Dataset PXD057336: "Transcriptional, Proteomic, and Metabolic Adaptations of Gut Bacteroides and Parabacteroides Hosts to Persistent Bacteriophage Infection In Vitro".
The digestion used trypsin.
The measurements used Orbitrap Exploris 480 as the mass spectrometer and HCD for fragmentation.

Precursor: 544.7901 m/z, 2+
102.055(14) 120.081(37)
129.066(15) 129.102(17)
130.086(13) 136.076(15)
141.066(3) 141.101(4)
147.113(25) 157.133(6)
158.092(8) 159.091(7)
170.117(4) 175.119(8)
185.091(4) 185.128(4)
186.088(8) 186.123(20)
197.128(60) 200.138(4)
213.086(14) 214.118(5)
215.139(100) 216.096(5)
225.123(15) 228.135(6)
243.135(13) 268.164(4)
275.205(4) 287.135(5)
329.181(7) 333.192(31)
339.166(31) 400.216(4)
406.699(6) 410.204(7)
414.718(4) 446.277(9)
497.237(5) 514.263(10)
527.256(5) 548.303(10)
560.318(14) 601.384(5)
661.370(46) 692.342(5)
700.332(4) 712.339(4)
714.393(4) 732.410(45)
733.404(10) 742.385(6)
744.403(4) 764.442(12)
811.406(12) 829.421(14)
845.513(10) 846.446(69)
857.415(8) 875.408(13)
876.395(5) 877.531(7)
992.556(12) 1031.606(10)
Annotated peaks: a1 = 102.055, y1-H2O = 129.102, y1-NH3 = 130.086, y1 = 147.113, internal NA-CO = 158.092, immonium W = 159.091, internal NA = 186.088, internal IN-CO = 200.138, a2 = 215.139, internal TN = 216.096, b2-H2O = 225.123, internal IN = 228.135, b2 = 243.135, internal NAT = 287.135, a3 = 329.181, y2 = 333.192, b3-H2O = 339.166, internal INAT = 400.216, b4-H2O = 410.204, y7-H2O++ = 414.718, y3 = 446.277, y4 = 560.318, y5 = 661.370, y6-H2O = 714.393, y6 = 732.410, y7-NH3 = 829.421, y7 = 846.446
Matches:
#1 EINATNLWK, firm, 99%
PTMs: none
Molecular formula: C49H77N13O15
Calculated monoisotopic mass: 1087.5662 Da
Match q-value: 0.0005
Measured neutral mass: 1087.566 Da